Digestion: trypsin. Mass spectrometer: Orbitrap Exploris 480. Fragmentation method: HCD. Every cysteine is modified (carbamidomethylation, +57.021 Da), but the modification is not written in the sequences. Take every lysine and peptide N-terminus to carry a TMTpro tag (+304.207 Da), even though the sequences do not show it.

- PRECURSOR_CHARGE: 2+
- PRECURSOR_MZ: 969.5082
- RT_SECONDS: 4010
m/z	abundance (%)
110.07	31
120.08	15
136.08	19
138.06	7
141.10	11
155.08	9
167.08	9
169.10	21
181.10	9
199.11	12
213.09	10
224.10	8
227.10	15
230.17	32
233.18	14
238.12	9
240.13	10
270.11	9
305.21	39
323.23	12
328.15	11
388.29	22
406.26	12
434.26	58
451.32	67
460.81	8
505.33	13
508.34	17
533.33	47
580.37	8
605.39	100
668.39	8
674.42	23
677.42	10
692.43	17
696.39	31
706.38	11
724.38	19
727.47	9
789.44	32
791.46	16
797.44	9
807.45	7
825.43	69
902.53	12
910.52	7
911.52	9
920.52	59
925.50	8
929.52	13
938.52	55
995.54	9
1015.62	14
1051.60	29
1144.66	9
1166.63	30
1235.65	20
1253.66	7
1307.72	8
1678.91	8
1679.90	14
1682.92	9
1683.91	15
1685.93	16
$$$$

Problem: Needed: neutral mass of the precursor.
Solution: It comes to 1937.002 Da, via (m/z − 1.00728) × 2.

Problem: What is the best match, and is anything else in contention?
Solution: EVYELLDS(ph)PGK, probability 99%

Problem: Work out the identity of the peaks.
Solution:
  136.08 imm Y
  155.08 int PG
  305.21 whole tag
  406.26 a1
  434.26 b1
  451.32 y1
  505.33 a2
  508.34 y2
  533.33 b2
  605.39 y3
  668.39 a3
  674.42 y4-H3PO4
  696.39 b3
  789.44 y5-H3PO4
  797.44 a4
  825.43 b4
  902.53 y6-H3PO4
  910.52 a5
  920.52 prec-H3PO4^2
  938.52 b5
  1015.62 y7-H3PO4
  1051.60 b6
  1144.66 y8-H3PO4
  1166.63 b7
  1235.65 b8-H3PO4
  1307.72 y9-H3PO4

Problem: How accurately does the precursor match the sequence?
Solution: Theoretical m/z 969.5095; mass error -1.3 ppm.

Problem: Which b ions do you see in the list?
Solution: b1, b2, b3, b4, b5, b6 and b7.